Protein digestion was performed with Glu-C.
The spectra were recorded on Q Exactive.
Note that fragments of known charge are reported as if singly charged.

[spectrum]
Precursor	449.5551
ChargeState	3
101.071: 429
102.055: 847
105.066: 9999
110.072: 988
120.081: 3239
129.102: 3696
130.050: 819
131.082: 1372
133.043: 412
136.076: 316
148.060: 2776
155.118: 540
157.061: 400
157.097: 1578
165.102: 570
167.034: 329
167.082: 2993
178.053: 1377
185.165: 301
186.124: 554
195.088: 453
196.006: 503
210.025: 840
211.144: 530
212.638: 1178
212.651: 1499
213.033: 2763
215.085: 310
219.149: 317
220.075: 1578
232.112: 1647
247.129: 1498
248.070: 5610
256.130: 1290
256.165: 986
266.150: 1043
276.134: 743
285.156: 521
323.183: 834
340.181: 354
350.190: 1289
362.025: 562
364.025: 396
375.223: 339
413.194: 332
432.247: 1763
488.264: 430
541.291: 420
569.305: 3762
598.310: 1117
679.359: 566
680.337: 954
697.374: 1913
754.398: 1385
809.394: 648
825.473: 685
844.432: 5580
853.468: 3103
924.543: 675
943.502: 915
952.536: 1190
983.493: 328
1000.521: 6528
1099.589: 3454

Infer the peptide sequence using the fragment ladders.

With m/z 449.5551 and charge 3+, the precursor has a neutral mass of 1345.643 Da.

Here is the y series, read from the C-terminus and starting from water plus a proton (19.018):
y1 148.060: +129.042 = E
y2 247.129: +99.069 = V
y3 375.223: +128.094 = K
y4 432.247: +57.024 = G
y5 569.305: +137.058 = H
y7 844.432: +275.127 = a gap consistent with F + Q, or K + M(+15.99)
y8 943.502: +99.070 = V
y9 1000.521: +57.019 = G
y10 1099.589: +99.068 = V
From the final y ion to the full peptide (MH+): 247.06 = a gap consistent with C(+57.02) + S

Putting the steps together: [247.06 Da]VGV[275.127 Da]HGKVE. This is not a full sequence.

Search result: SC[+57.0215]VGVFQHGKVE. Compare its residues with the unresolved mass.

SC[+57.0215] accounts for the 247.06 gap (calc. 247.063).
FQ accounts for the 275.127 gap (calc. 275.127).
Peptide mass: 1345.645 Da (calculated).

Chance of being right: 99%
Marked peaks: y1+ = 148.060, y2+ = 247.129, y3+ = 375.223, y4+ = 432.247, y5+ = 569.305, y5++ = 285.156, y7+ = 844.432, y8+ = 943.502, y9+ = 1000.521, y10+ = 1099.589, b2+ = 248.070, y1-H2O+ = 130.050, y6-H2O+ = 679.359, y6-NH3+ = 680.337, y6-H2O++ = 340.181, y9-NH3+ = 983.493, y10-H2O++ = 541.291, a2+ = 220.075, int VG-CO = 129.102, int VG = 157.097, int GK = 186.124, int HG = 195.088, int VGV = 256.165, int FQ = 276.134, int HGK = 323.183, int FQH = 413.194, immonium Q = 101.071, immonium E = 102.055, immonium H = 110.072, immonium F = 120.081, immonium C(cam) = 133.043